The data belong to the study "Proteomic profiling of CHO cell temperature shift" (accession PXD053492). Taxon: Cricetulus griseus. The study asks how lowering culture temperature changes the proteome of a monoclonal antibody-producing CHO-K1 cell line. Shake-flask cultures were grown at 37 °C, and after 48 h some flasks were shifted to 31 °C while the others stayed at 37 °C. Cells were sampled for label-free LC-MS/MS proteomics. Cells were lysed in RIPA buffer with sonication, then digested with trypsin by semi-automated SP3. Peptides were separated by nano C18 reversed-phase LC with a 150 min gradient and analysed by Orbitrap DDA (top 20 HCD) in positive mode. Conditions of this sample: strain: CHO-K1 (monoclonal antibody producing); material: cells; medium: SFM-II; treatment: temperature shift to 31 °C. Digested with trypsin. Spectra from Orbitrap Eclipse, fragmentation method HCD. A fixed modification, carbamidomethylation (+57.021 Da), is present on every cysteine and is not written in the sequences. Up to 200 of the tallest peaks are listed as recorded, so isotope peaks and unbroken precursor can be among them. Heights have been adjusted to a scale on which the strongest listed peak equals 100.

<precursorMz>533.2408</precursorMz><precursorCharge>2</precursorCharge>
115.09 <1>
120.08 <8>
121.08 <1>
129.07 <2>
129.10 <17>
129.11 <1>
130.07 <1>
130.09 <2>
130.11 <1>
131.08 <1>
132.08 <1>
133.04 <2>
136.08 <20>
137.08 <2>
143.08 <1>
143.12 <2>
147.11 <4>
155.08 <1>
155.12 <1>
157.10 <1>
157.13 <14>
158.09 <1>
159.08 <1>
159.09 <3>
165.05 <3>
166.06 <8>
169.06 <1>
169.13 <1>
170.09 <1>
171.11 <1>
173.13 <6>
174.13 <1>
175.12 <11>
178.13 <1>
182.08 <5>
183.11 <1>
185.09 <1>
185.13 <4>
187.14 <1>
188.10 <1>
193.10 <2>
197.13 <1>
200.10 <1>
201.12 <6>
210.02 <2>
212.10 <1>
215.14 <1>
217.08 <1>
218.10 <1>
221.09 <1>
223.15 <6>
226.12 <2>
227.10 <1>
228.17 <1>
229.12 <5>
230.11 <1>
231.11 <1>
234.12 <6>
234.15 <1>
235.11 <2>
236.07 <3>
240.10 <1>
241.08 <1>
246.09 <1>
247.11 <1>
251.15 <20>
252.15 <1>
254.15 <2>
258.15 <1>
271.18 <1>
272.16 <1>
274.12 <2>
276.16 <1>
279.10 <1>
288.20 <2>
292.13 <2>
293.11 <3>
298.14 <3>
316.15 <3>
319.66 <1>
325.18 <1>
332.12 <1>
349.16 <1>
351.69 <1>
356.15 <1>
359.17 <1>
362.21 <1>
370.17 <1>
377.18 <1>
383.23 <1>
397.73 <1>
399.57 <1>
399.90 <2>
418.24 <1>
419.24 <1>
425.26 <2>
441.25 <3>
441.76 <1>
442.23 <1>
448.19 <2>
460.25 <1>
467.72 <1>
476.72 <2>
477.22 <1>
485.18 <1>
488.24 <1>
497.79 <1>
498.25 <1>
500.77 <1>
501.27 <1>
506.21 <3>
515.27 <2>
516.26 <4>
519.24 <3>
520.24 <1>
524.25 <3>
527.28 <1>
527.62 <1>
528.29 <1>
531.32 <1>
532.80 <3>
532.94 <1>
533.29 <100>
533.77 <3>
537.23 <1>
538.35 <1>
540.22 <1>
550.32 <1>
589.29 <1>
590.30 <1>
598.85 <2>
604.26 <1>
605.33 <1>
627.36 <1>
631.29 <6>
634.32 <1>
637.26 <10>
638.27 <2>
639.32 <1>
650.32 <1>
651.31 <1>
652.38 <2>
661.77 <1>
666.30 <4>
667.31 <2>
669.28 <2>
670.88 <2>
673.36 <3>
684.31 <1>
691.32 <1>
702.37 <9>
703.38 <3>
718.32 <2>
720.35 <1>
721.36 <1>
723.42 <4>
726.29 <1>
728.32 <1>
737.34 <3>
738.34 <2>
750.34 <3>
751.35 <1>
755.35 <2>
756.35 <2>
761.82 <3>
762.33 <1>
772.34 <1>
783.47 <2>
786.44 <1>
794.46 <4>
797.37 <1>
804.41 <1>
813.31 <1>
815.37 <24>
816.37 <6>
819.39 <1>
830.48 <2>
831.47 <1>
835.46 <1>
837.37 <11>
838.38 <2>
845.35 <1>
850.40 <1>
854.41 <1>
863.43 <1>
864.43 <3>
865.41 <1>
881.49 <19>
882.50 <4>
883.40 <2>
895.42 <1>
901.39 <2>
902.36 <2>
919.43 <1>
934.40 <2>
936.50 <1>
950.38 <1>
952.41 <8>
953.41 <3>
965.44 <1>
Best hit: IDSLMESDR
Estimated confidence: very likely, 90%
Competing matches: nothing close
Calculated monoisotopic mass: 1064.4808 Da; Error: -12.9 ppm; Share of listed intensity explained: 13%; Protein match: Clusterin (Clu, G3HNJ3); Protein positions: 158-166; Measured neutral mass: 1064.467 Da; Residues the ladder does not order: S7-D8
What each peak is: 175.12 -> y1 | 377.18 -> y3 | 506.21 -> y4 | 637.26 -> y5 | 750.34 -> y6 | 837.37 -> y7 | 952.41 -> y8 | 229.12 -> b2 | 316.15 -> b3 | 158.09 -> y1-NH3 | 934.40 -> y8-H2O | 298.14 -> b3-H2O | 201.12 -> a2 | 524.25 -> precursor-H2O(2+) | 129.11 -> imm(R) | 838.38 -> y7 M+1 | 953.41 -> y8 M+1